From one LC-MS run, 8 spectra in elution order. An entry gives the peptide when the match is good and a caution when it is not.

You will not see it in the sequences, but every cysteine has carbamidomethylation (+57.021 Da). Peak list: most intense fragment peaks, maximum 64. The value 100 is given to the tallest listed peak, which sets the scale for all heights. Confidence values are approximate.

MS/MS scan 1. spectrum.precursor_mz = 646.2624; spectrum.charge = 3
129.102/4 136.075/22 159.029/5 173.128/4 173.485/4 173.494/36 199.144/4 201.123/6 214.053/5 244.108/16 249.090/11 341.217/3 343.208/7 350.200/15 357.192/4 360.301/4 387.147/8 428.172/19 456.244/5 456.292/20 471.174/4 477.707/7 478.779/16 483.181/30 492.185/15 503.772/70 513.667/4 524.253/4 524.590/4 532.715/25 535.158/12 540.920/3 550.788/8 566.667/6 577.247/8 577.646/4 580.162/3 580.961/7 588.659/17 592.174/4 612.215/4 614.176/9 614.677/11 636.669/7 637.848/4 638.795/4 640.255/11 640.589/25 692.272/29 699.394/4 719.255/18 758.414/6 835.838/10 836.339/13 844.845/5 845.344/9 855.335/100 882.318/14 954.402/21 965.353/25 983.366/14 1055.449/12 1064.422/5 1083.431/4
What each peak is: [(577.247, "y5"), (692.272, "y6 +D"), (855.335, "y7 +Y"), (428.172, "y7²⁺"), (954.402, "y8 +V"), (477.707, "y8²⁺"), (1055.449, "y9 +T"), (844.845, "y14²⁺"), (249.090, "b2 +TM[Oxidation]"), (719.255, "b6"), (882.318, "b7 +Y"), (983.366, "b8 +T"), (129.102, "y1-H2O"), (835.838, "y14-H2O²⁺"), (965.353, "b8-H2O"), (1064.422, "b9-H2O"), (640.255, "p-H2O³⁺"), (640.589, "p-NH3³⁺"), (173.128, "int(TV-CO)"), (201.123, "int(TV)"), (471.174, "int(PEDE)"), (136.075, "Imm-Y"), (836.339, "y14-H2O²⁺+i"), (845.344, "y14²⁺+i")]
Peptide call: TM[Oxidation]PEDEYTVYDDGEEK (90%)
Matched intensity: 48%; Bond coverage: 7 of 15

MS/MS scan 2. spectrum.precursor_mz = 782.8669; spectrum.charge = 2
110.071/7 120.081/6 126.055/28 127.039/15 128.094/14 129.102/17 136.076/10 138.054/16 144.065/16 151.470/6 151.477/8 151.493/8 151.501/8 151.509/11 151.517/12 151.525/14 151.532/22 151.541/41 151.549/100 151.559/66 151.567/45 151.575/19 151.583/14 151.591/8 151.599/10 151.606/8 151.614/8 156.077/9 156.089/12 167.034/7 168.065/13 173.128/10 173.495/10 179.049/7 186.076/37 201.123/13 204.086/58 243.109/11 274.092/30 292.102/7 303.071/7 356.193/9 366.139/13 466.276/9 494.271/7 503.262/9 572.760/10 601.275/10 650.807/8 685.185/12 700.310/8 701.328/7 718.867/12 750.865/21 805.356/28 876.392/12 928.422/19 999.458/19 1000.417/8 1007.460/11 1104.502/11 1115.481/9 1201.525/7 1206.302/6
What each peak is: -
Peptide call: no peptide assigned

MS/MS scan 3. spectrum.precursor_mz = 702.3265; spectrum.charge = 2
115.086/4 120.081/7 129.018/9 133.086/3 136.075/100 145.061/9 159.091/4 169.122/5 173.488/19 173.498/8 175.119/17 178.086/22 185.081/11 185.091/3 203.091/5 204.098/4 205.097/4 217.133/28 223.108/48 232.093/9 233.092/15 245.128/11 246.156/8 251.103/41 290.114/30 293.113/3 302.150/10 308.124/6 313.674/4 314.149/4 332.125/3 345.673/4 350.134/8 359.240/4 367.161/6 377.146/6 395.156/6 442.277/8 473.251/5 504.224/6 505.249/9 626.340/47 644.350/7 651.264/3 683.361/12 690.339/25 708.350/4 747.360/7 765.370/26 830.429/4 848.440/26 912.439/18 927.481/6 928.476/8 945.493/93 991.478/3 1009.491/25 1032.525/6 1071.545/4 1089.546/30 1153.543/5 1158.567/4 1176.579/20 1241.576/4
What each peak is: [(175.119, "y1 +R"), (246.156, "y2 +A"), (359.240, "y3 +I"), (708.350, "y5 +W[Dioxidation]M"), (765.370, "y6 +G"), (912.439, "y7 +F"), (1009.491, "y8 +P"), (505.249, "y8²⁺"), (1153.543, "y10 +GS"), (251.103, "b2 +YS"), (308.124, "b3 +G"), (395.156, "b4 +S"), (473.251, "y4-NH3"), (233.092, "b2-H2O"), (290.114, "b3-H2O"), (377.146, "b4-H2O"), (223.108, "a2"), (367.161, "a4"), (145.061, "int(SG)"), (185.091, "int(SP)"), (205.097, "int(FG)"), (217.133, "int(PF-CO)"), (232.093, "int(SGS)"), (245.128, "int(PF)"), (302.150, "int(PFG)"), (120.081, "Imm-F"), (136.075, "Imm-Y"), (159.091, "Imm-W")]
Peptide call: YSGSPFGW[Dioxidation]MIAR (65%); or YSGSPFGWM[Dioxidation]IAR (25%)
The peaks do not settle the modification site.

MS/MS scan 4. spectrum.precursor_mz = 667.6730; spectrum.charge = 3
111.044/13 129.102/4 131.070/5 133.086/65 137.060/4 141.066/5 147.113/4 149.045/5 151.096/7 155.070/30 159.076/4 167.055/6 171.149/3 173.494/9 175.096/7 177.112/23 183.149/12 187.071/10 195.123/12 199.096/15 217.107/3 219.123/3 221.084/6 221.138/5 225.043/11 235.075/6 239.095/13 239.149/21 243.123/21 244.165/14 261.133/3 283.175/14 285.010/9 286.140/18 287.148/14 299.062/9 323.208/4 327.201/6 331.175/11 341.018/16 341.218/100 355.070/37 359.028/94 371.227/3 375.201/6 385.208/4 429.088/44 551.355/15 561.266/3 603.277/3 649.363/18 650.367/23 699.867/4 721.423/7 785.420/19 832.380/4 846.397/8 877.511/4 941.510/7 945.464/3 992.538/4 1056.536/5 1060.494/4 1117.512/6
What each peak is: [(147.113, "y1 +K"), (244.165, "y2 +P"), (341.218, "y3 +P"), (551.355, "y5 +PI"), (785.420, "y7 +SM[Oxidation]"), (941.510, "y9 +GV"), (1056.536, "y10 +D"), (699.867, "y13²⁺ +KDV"), (187.071, "b2 +AD"), (286.140, "b3 +V"), (385.208, "b4 +V"), (603.277, "b5 +W[Dioxidation]"), (846.397, "b7 +KD"), (945.464, "b8 +V"), (1060.494, "b9 +D"), (1117.512, "b10 +G"), (129.102, "y1-H2O"), (323.208, "y3-H2O"), (721.423, "y7-CH4SO"), (877.511, "y9-CH4SO"), (992.538, "y10-CH4SO"), (159.076, "a2"), (561.266, "int(VW[Dioxidation]KD)")]
Peptide call: ADVVW[Dioxidation]KDVDGVSM[Oxidation]PIPPK (90%)
Matched intensity: 29%; Bond coverage: 13 of 17

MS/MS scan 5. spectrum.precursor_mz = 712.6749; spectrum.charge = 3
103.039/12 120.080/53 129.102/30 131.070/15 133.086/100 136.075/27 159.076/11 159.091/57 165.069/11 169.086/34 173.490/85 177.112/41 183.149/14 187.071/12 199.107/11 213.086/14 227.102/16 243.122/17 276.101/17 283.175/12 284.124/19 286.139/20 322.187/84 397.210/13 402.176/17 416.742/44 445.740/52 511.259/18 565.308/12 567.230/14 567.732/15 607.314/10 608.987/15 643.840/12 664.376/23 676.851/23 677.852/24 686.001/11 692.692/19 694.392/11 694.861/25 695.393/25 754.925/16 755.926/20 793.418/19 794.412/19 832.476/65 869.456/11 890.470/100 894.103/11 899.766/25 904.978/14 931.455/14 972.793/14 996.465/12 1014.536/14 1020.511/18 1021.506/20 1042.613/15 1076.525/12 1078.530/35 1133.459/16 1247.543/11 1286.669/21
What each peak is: [(322.187, "y2 +FR"), (565.308, "y4 +KD"), (664.376, "y5 +V"), (793.418, "y6 +E"), (397.210, "y6²⁺"), (890.470, "y7 +P"), (445.740, "y7²⁺"), (1286.669, "y11"), (643.840, "y11²⁺"), (276.101, "b2 +M[Oxidation]Q"), (1133.459, "b9"), (567.230, "b9²⁺"), (284.124, "int(PAD)"), (120.080, "Imm-F"), (159.091, "Imm-W"), (567.732, "b9²⁺+i")]
Peptide call: M[Oxidation]QEDW[Oxidation]KPADIPEVKDFR (70%); or none of these (30%)

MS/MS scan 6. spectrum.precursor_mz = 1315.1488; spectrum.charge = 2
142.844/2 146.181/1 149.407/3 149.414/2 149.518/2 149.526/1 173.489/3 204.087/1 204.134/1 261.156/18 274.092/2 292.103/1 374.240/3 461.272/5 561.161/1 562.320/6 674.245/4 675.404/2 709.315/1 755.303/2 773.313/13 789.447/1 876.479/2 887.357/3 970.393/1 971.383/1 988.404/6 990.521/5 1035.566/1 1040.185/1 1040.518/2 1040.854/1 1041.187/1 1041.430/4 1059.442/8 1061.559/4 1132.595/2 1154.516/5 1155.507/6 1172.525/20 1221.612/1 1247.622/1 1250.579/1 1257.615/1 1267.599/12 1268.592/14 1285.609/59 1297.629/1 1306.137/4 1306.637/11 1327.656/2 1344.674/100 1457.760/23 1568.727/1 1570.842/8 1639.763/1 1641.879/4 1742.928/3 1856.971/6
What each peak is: [(204.134, "y2 +GK"), (261.156, "y3 +G"), (374.240, "y4 +I"), (461.272, "y5 +S"), (562.320, "y6 +T"), (675.404, "y7 +I"), (789.447, "y8 +N"), (876.479, "y9 +S"), (990.521, "y10 +N"), (1061.559, "y11 +A"), (1132.595, "y12 +A"), (1247.622, "y13 +D"), (1344.674, "y14 +P"), (1457.760, "y15 +L"), (1570.842, "y16 +L"), (1641.879, "y17 +A"), (1742.928, "y18 +T"), (1856.971, "y19 +N"), (561.161, "b6"), (674.245, "b7 +L"), (773.313, "b8 +V"), (887.357, "b9 +N"), (988.404, "b10 +T"), (1059.442, "b11 +A"), (1172.525, "b12 +L"), (1285.609, "b13 +L"), (1568.727, "b16 +PDA"), (1639.763, "b17 +A"), (1327.656, "y14-NH3"), (709.315, "b8-CH4SO"), (755.303, "b8-H2O"), (970.393, "b10-H2O"), (971.383, "b10-NH3"), (1041.430, "b11-H2O"), (1154.516, "b12-H2O"), (1155.507, "b12-NH3"), (1221.612, "b13-CH4SO"), (1267.599, "b13-H2O"), (1268.592, "b13-NH3"), (1257.615, "a13"), (1306.137, "p-H2O²⁺"), (1306.637, "p-NH3²⁺")]
Peptide call: N[Ammonia-loss]GDSGM[Oxidation]LVNTALLPDAANSNITSIGGK (65%); or none of these (35%)

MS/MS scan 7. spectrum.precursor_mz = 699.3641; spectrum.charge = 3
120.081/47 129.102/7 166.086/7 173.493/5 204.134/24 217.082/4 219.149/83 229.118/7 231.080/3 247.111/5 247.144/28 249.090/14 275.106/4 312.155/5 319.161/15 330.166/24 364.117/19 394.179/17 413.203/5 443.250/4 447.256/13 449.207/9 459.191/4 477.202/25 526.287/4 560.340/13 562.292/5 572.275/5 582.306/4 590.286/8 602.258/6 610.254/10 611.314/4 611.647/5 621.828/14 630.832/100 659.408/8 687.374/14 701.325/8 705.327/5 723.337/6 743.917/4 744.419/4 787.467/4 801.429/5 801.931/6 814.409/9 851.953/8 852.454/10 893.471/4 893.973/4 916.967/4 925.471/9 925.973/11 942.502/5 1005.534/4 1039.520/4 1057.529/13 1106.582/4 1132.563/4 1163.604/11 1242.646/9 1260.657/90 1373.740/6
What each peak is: [(204.134, "y2 +GK"), (319.161, "y3 +D"), (447.256, "y4 +K"), (560.340, "y5 +L"), (659.408, "y6 +V"), (787.467, "y7 +Q"), (1005.534, "y8 +W[Dioxidation]"), (1106.582, "y9 +T"), (1163.604, "y10 +G"), (582.306, "y10²⁺"), (1260.657, "y11 +P"), (630.832, "y11²⁺"), (1373.740, "y12 +L"), (687.374, "y12²⁺"), (743.917, "y13²⁺ +L"), (801.429, "y14²⁺ +D"), (851.953, "y15²⁺ +T"), (925.471, "y16²⁺ +M[Oxidation]"), (247.144, "b2 +FV"), (394.179, "b3 +M[Oxidation]"), (610.254, "b5 +TD"), (723.337, "b6 +L"), (129.102, "y1-H2O"), (1242.646, "y11-H2O"), (621.828, "y11-H2O²⁺"), (893.471, "y16-CH4SO²⁺"), (705.327, "b6-H2O"), (219.149, "a2"), (217.082, "int(TD)"), (229.118, "int(DL)"), (231.080, "int(M[Oxidation]T-H2O)"), (247.111, "int(VM[Oxidation])"), (249.090, "int(M[Oxidation]T)"), (312.155, "int(TDL-H2O)"), (330.166, "int(TDL)"), (364.117, "int(M[Oxidation]TD)"), (443.250, "int(TDLL)"), (477.202, "int(M[Oxidation]TDL)"), (602.258, "int(PGTW[Dioxidation]Q)"), (701.325, "int(PGTW[Dioxidation]QV)"), (120.081, "Imm-F"), (744.419, "y13²⁺+i"), (801.931, "y14²⁺+i"), (852.454, "y15²⁺+i"), (893.973, "y16-CH4SO²⁺+i"), (925.973, "y16²⁺+i")]
Peptide call: FVM[Oxidation]TDLLPGTW[Dioxidation]QVLKDGK (90%)
Matched intensity: 88%; Bond coverage: 15 of 17

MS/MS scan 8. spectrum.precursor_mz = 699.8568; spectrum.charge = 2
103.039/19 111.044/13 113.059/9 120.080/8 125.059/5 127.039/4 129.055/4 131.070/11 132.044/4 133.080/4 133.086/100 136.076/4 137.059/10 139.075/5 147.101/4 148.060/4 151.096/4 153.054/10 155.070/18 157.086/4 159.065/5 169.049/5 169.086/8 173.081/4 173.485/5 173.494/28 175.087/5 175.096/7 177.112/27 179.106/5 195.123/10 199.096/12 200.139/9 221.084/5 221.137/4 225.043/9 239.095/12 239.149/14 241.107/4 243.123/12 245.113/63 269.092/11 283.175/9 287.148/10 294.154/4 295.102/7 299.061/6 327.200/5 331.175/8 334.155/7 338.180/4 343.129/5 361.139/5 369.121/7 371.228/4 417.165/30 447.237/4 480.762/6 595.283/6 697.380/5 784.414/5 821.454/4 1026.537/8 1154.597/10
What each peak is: [(148.060, "y1 +E"), (245.113, "y2 +P"), (334.155, "b2 +FW"), (447.237, "b3 +L"), (697.380, "b5 +LH"), (784.414, "b6 +S"), (1026.537, "b8 +IE"), (1154.597, "b9 +Q"), (120.080, "Imm-F")]
Peptide call: FWLLHSIEQPE (99%)
Matched intensity: 17%; Bond coverage: 7 of 10

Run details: Digestion enzyme: trypsin. The instrument in this experiment was Orbitrap Fusion; ions were fragmented by HCD.